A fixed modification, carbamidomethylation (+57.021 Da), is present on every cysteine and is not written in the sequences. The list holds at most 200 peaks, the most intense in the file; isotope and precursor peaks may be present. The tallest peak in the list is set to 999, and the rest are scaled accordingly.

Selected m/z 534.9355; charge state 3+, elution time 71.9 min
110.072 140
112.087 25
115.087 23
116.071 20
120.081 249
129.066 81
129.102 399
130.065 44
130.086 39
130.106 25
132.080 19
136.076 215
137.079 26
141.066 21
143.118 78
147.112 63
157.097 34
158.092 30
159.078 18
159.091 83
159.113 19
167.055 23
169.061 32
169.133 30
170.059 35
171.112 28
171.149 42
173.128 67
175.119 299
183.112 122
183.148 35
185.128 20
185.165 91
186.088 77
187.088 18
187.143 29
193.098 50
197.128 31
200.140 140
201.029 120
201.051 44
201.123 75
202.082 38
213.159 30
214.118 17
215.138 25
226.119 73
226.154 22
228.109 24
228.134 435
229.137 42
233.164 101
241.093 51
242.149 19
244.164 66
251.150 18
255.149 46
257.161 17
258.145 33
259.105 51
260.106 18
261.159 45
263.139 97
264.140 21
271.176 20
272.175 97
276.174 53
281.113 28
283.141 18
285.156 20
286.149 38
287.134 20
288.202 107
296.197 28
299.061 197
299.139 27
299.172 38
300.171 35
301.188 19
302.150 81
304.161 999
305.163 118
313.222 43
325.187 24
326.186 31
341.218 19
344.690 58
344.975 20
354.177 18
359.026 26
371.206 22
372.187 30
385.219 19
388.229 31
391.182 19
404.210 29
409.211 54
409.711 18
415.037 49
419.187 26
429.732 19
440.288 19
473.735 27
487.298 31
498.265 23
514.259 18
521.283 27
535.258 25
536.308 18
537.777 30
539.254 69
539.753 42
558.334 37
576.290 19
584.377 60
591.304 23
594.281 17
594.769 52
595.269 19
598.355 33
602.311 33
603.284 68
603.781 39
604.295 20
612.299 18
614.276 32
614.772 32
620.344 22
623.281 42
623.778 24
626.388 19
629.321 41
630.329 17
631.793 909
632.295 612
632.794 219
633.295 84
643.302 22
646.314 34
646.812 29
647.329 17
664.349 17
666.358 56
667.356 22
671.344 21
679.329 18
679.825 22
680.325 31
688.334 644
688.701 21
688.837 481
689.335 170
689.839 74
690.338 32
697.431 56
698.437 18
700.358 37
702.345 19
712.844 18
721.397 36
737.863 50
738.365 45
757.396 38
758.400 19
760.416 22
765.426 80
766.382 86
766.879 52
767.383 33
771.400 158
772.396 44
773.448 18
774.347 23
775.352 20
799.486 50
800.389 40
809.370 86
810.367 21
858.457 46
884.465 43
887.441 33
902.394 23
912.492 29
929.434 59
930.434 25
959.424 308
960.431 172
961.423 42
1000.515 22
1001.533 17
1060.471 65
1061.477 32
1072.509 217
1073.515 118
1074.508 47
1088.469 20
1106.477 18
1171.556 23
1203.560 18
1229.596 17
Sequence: AGVLGQMEELRDER 0.99
Intensity explained: 54%; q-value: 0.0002; Species: Tenebrio molitor; Measured neutral mass: 1601.785 Da
What each peak is: 112.09: immonium R-NH3; 129.07: b2+; 129.10: internal GV-CO; 130.11: internal GV-CO 13C; 143.12: internal LG-CO; 157.10: internal GV; 158.09: y1-NH3+; 171.11: internal LG; 175.12: y1+; 185.17: internal VL-CO; 186.09: internal GQ; 200.14: a3+; 213.16: internal VL; 228.13: b3+; 229.14: b3+ 13C; 260.11: internal QM; 286.15: y2-H2O+; 287.13: y2-NH3+; 299.17: internal LGQ; 304.16: y2+; 305.16: y2+ 13C; 313.22: a4+; 341.22: b4+; 344.69: y5++; 385.22: internal LRD; 409.21: y6++; 409.71: y6++ 13C; 419.19: y3+; 473.74: y7++; 514.26: internal ELRD; 539.25: y8++; 539.75: y8++ 13C; 594.28: y9-H2O++; 594.77: y9-NH3++; 595.27: y9-NH3++ 13C; 603.28: y9++; 603.78: y9++ 13C; 623.28: y10-NH3++; 623.78: y10-NH3++ 13C; 631.79: y10++; 632.30: y10++ 13C; 632.79: y10++ 13C2; 633.30: y10++ 13C3; 671.34: y5-NH3+; 679.33: y11-H2O++; 679.83: y11-NH3++; 680.33: y11-NH3++ 13C; 688.33: y11++; 688.84: y11++ 13C; 689.34: y11++ 13C2; 689.84: y11++ 13C3; 737.86: y12++; 738.37: y12++ 13C; 766.38: y13++; 766.88: y13++ 13C; 767.38: y13++ 13C2; 800.39: y6-NH3+; 929.43: y7-NH3+; 930.43: y7-NH3+ 13C; 1060.47: y8-NH3+; 1061.48: y8-NH3+ 13C
Likely also present: WLAAPEDIR, charge 2, m/z 535.79; its peaks: 288.20: y2+; 300.17: b2+; 371.21: b3+; 629.32: y5+; 700.36: y6+; 771.40: y7+

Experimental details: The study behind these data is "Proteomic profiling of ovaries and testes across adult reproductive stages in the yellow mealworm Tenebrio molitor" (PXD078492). Species: Tenebrio molitor. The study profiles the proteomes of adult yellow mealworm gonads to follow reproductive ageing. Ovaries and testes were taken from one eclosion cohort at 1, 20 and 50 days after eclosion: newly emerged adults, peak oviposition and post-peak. Conditions of this sample: material: ovary; time: 1 days post-eclosion. Protease for the digest: trypsin. MS instrument: Q Exactive HF | fragmentation: HCD.